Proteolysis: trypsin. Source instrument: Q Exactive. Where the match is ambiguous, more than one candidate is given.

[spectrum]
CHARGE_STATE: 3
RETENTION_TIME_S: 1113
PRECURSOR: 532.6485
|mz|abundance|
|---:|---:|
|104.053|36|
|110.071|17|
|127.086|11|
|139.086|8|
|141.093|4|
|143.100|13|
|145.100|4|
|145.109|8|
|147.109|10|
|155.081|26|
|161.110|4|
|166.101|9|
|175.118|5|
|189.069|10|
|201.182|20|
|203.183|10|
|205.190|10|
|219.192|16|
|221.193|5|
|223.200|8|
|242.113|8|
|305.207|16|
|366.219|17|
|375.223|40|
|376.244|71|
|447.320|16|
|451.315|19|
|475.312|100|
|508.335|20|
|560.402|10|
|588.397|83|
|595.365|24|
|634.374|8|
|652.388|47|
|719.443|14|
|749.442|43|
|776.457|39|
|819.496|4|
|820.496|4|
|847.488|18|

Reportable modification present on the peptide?
Yep: an iTRAQ 8-plex tag on the N-terminus and an iTRAQ 8-plex tag on K11.

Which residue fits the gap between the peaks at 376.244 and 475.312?
With a residue mass of 99.068, valine (V) matches the gap of 99.068.

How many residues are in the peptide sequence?
Its length is 11 residues.

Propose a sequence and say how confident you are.
[+304.2054]-AVIMGAPGSGK[+304.2054] (0.99)

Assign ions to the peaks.
104.053 is immonium M | 127.086 is internal-PG-CO | 155.081 is internal-PG | 189.069 is internal-MG | 242.113 is internal-PGS | 366.219 is y5-H2O^2+ | 375.223 is y5^2+ | 376.244 is b1 | 447.320 is a2 | 451.315 is y1 | 475.312 is b2 | 508.335 is y2 | 560.402 is a3 | 588.397 is b3 | 595.365 is y3 | 634.374 is y4-H2O | 652.388 is y4 | 719.443 is b4 | 749.442 is y5 | 776.457 is b5 | 819.496 is a6 | 847.488 is b6